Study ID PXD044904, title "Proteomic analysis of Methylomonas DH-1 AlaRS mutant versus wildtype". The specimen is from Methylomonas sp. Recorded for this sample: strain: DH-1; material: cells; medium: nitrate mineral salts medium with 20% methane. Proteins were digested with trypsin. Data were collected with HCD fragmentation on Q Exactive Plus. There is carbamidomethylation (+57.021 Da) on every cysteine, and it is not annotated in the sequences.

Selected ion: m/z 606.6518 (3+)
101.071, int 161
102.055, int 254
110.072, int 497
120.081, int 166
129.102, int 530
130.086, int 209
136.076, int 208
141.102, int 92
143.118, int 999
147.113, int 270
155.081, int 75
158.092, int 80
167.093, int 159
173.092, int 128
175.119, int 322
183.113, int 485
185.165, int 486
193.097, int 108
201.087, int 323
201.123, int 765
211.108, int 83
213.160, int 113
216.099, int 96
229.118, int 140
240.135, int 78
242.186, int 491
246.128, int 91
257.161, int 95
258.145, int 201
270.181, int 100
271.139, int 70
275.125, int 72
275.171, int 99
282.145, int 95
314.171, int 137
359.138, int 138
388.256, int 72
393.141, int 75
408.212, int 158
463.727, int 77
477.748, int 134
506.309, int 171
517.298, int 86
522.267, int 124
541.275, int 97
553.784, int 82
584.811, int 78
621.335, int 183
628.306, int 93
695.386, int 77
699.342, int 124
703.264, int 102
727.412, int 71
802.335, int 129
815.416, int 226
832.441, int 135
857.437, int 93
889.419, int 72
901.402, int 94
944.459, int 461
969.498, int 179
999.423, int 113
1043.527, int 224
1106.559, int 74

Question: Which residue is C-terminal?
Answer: Lysine (K)

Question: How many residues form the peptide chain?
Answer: A total of 16 residues.

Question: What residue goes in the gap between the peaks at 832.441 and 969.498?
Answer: The gap equals 137.057 and corresponds to histidine (H), which has a residue mass of 137.059.

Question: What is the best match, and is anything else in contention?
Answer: EVAELAVHHSIDELQK
Match probability: 99%

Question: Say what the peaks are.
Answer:
mz,ion
201.12,a2
129.10,y1-H2O
110.07,immonium H
147.11,y1
102.06,a1
815.42,y7-NH3
130.09,y1-NH3
258.15,y2-NH3
969.50,y8
101.07,immonium Q
408.21,y7-NH3^2+
229.12,b2
314.17,int AEL
832.44,y7
275.17,y2
257.16,y2-H2O
282.15,b3-H2O
517.30,y4
211.11,b2-H2O
553.78,y9^2+
584.81,b11-H2O^2+
1106.56,y9
388.26,y3

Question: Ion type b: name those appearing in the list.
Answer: b2.

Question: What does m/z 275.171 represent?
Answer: The annotation at m/z 275.171 is y2, which stands for the last 2 residues (QK), charge 1+.